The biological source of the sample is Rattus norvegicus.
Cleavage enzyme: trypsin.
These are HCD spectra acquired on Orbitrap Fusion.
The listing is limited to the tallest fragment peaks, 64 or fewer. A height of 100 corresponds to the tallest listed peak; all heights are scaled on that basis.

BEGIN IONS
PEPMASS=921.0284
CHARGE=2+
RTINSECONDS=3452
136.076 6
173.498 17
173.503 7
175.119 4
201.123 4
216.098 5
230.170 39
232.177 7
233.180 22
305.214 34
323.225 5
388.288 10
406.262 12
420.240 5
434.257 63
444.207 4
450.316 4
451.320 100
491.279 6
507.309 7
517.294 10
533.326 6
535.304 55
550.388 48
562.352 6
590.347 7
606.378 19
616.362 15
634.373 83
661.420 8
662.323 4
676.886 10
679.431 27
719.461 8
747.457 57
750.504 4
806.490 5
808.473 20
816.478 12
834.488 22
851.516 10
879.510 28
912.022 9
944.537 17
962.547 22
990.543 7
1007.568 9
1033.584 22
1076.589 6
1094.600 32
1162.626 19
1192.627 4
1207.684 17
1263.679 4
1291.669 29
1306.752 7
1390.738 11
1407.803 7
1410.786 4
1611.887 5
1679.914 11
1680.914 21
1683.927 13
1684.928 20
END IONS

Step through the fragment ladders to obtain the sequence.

Precursor m/z 921.0284, charge 2+, neutral mass 1840.042 Da.

y series, read from the C-terminus, starting from water plus a proton (19.018):
y1 451.320: +432.302 = K(+304.21)
y2 550.388: +99.068 = V
y3 679.431: +129.043 = E
y4 808.473: +129.042 = E
y5 879.510: +71.037 = A
y6 1007.568: +128.058 = Q
y7 1094.600: +87.032 = S
y8 1207.684: +113.084 = L/I
y9 1306.752: +99.068 = V
y10 1407.803: +101.051 = T
From the final y ion to the whole peptide (MH+): 433.25 = E with the terminal +304.21

Stepping through the b ions from the N-terminus, beginning from a proton (1.007):
b1 434.257: +433.250 = E with the terminal +304.21
b2 535.304: +101.047 = T
b3 634.373: +99.069 = V
b4 747.457: +113.084 = L/I
b5 834.488: +87.031 = S
b6 962.547: +128.059 = Q
b7 1033.584: +71.037 = A
b8 1162.626: +129.042 = E
b9 1291.669: +129.043 = E
b10 1390.738: +99.069 = V
Subtracting water and the last b ion from MH+: 432.30 = K(+304.21)

Result: (tmtpro)-ETVLSQAEEVK(tmtpro), 1840.044 Da (calculated). The ladders do not distinguish L from I.

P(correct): 0.99
Ion assignments:
m/z 451.320: y(1)
m/z 634.373: b(3)
m/z 434.257: b(1)
m/z 747.457: b(4)
m/z 535.304: b(2)
m/z 550.388: y(2)
m/z 305.214: intact tag
m/z 1094.600: y(7)
m/z 1291.669: b(9)
m/z 879.510: y(5)
m/z 679.431: y(3)
m/z 1033.584: b(7)
m/z 962.547: b(6)
m/z 834.488: b(5)
m/z 808.473: y(4)
m/z 1162.626: b(8)
m/z 606.378: a(3)
m/z 1207.684: y(8)
m/z 944.537: b(6)-H2O
m/z 616.362: b(3)-H2O
m/z 406.262: a(1)
m/z 816.478: b(5)-H2O
m/z 1390.738: b(10)
m/z 517.294: b(2)-H2O
m/z 1007.568: y(6)
m/z 912.022: parent-H2O(2+)
m/z 661.420: y(3)-H2O
m/z 719.461: a(4)
m/z 1407.803: y(10)
m/z 1306.752: y(9)
m/z 507.309: a(2)
m/z 990.543: y(6)-NH3
m/z 1076.589: y(7)-H2O
m/z 806.490: a(5)
m/z 216.098: int(SQ)
m/z 201.123: int(TV)
m/z 1263.679: a(9)